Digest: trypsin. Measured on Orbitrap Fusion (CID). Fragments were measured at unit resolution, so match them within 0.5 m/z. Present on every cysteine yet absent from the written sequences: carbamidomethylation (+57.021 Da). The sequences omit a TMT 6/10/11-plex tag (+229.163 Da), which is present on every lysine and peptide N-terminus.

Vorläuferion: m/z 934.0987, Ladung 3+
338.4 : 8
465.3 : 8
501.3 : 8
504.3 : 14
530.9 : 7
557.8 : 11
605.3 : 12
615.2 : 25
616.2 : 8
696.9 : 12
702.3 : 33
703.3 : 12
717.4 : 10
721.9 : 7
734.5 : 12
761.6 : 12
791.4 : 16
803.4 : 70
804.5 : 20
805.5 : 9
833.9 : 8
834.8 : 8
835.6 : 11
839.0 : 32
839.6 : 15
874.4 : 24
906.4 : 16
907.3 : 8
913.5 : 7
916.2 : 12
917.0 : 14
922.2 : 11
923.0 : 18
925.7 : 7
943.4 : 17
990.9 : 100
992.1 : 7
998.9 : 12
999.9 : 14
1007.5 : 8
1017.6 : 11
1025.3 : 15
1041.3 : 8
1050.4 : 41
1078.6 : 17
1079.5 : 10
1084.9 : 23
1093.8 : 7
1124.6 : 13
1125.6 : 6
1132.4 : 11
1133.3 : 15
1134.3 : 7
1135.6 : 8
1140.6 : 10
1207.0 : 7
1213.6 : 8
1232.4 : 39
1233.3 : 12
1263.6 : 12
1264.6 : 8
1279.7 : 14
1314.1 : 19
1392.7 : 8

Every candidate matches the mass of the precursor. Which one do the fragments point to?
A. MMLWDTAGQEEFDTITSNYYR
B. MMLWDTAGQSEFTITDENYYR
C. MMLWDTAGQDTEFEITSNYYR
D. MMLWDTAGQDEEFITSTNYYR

It's A: MMLWDTAGQEEFDTITSNYYR. Match counts for b and y ions: 17 for A, 10 for B, 13 for C and 12 for D.

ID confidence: 99%
Annotated peaks: [(501.3, "y3"), (615.2, "y4"), (702.3, "y5"), (803.4, "y6"), (1017.6, "y8"), (1132.4, "y9"), (1279.7, "y10"), (605.3, "b3"), (791.4, "b4"), (906.4, "b5"), (1007.5, "b6"), (504.3, "b6^2"), (1078.6, "b7"), (1135.6, "b8"), (1263.6, "b9"), (1392.7, "b10"), (696.9, "b10^2"), (761.6, "b11^2"), (834.8, "b12^2"), (943.4, "b14^2"), (1050.4, "b16^2"), (1093.8, "b17^2"), (1232.4, "b19^2"), (1314.1, "b20^2"), (616.2, "y4 13C"), (703.3, "y5 13C"), (804.5, "y6 13C"), (907.3, "b5 13C"), (1079.5, "b7 13C"), (1264.6, "b9 13C")]